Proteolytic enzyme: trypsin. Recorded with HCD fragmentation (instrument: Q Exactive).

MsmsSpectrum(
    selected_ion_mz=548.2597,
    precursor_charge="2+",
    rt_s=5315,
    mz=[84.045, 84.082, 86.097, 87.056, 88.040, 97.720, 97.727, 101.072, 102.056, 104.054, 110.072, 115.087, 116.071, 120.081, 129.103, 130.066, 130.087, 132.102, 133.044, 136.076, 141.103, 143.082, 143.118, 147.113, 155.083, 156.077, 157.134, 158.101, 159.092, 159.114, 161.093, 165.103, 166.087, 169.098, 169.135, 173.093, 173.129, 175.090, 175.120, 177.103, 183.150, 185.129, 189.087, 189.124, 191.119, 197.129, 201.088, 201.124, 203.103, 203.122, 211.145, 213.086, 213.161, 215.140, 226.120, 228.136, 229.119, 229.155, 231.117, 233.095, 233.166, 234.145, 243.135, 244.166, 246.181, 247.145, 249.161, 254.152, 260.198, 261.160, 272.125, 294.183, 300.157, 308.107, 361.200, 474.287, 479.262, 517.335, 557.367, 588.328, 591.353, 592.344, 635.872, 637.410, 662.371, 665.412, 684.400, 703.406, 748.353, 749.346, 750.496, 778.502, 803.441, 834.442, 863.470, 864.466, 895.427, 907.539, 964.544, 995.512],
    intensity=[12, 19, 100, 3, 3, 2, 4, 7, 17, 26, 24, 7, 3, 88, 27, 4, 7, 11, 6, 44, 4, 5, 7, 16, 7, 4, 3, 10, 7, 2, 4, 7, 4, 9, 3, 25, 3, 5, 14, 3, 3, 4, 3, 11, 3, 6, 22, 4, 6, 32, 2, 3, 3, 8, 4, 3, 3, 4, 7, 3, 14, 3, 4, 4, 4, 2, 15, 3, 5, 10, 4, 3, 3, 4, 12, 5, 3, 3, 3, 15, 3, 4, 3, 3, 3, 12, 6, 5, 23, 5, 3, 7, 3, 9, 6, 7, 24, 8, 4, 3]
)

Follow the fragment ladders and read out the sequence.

Precursor (2+) at m/z 548.2597: neutral mass 1094.505 Da.

The y series is read from the C-terminus and starts from water plus a proton (19.018):
y1 175.120: +156.102 = R
y2 361.200: +186.080 = W
y3 474.287: +113.087 = L/I
y4 588.328: +114.041 = N
y5 748.353: +160.025 = C(+57.02)
y6 895.427: +147.074 = F
From the final y ion to the full peptide (MH+): 200.09 = possibly A + E

These singly charged ions give only part of the sequence: <gap 200.09>FC[Carbamidomethyl]NLWR. Read L as L or I.

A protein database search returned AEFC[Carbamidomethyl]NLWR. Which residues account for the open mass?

The gap of 200.09 is AE, calculated 200.080.
The peptide's calculated mass is 1094.497 Da.

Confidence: firm, 99%
Fragment ions:
imm. E-H2O: 84.045
imm. L/I: 86.097
imm. N: 87.056
imm. E: 102.056
imm. F: 120.081
imm. C(cam): 133.044
imm. W: 159.092
a2: 173.093
y1: 175.120
b2: 201.088
y2: 361.200
y3: 474.287
y4: 588.328
y5: 748.353
y6: 895.427